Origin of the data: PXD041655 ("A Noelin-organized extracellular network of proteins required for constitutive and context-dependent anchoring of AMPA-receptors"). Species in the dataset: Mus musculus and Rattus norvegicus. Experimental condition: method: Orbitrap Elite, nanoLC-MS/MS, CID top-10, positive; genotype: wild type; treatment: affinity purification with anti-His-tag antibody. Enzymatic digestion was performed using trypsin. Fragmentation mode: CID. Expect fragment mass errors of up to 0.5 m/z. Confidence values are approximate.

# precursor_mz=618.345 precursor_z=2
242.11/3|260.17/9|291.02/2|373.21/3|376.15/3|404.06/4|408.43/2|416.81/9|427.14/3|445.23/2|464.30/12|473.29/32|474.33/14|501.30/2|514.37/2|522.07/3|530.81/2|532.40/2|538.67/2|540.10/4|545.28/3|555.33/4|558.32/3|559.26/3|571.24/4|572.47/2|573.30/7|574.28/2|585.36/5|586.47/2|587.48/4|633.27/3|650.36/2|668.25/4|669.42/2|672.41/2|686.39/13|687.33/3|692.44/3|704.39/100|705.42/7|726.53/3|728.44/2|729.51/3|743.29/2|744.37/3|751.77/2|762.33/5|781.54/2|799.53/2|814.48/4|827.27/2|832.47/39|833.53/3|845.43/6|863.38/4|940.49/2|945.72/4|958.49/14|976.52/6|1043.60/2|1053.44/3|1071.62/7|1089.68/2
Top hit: [+27.9949]-FDLKTETILK
Chance of being right: 90%
Mods: formylation on the N-terminus
Calculated monoisotopic mass: 1234.6809 Da
Observed mass: 1234.675 Da
Order not fixed by the main ion series: none
Peak identities:
242.11/3 <y2-H2O>|260.17/9 <y2>|291.02/2 <b2>|373.21/3 <y3>|376.15/3 <a3>|404.06/4 <b3>|408.43/2 <?>|416.81/9 <y7++>|427.14/3 <?>|445.23/2 <?>|464.30/12 <y8-H2O++>|473.29/32 <y8++>|474.33/14 <y4>|501.30/2 <?>|514.37/2 <b4-H2O>|522.07/3 <?>|530.81/2 <y9++>|532.40/2 <?>|538.67/2 <?>|540.10/4 <?>|545.28/3 <?>|555.33/4 <?>|558.32/3 <?>|559.26/3 <?>|571.24/4 <?>|572.47/2 <?>|573.30/7 <?>|574.28/2 <?>|585.36/5 <y5-H2O>|586.47/2 <y5-H2O iso1>|587.48/4 <?>|633.27/3 <b5>|650.36/2 <?>|668.25/4 <?>|669.42/2 <?>|672.41/2 <?>|686.39/13 <y6-H2O>|687.33/3 <?>|692.44/3 <?>|704.39/100 <y6>|705.42/7 <y6 iso1>|726.53/3 <?>|728.44/2 <?>|729.51/3 <?>|743.29/2 <?>|744.37/3 <b6-H2O>|751.77/2 <?>|762.33/5 <b6>|781.54/2 <?>|799.53/2 <?>|814.48/4 <y7-H2O>|827.27/2 <?>|832.47/39 <y7>|833.53/3 <y7 iso1>|845.43/6 <b7-H2O>|863.38/4 <b7>|940.49/2 <?>|945.72/4 <?>|958.49/14 <b8-H2O>|976.52/6 <b8>|1043.60/2 <y9-NH3>|1053.44/3 <?>|1071.62/7 <b9-H2O>|1089.68/2 <b9>